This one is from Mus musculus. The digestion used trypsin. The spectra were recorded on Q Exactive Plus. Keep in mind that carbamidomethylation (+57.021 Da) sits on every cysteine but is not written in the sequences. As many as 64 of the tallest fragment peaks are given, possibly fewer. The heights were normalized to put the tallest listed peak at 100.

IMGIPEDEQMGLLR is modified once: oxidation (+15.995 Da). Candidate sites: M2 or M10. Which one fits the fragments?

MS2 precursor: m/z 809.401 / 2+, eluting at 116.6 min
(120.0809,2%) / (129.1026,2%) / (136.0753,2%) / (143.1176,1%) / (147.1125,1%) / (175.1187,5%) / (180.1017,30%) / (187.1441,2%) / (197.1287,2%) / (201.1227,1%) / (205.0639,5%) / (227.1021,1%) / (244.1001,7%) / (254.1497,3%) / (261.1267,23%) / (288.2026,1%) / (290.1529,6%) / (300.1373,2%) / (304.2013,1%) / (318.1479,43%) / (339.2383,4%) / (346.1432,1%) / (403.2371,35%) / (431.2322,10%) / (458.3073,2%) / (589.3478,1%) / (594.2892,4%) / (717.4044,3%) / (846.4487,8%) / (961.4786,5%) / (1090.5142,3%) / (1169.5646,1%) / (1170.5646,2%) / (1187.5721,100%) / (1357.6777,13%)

ion(s): b2 at 261.1267, b3 at 318.1479 and y10 at 1187.5721 | fits: M2 | does not fit: M10. The modification is assigned to M2: IM(+15.99)GIPEDEQMGLLR.

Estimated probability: 0.99
Fragment annotation: 175.1187 is y1, 288.2026 is y2, 458.3073 is y4, 589.3478 is y5, 717.4044 is y6, 846.4487 is y7, 961.4786 is y8, 1090.5142 is y9, 1187.5721 is y10, 594.2892 is y10++, 1357.6777 is y12, 261.1267 is b2, 318.1479 is b3, 431.2322 is b4, 1169.5646 is y10-H2O, 197.1287 is b2-CH4SO, 254.1497 is b3-CH4SO, 300.1373 is b3-H2O, 290.1529 is a3, 403.2371 is a4, 205.0639 is int(M(+15.99)G), 227.1021 is int(PE), 1170.5646 is y10-H2O 13C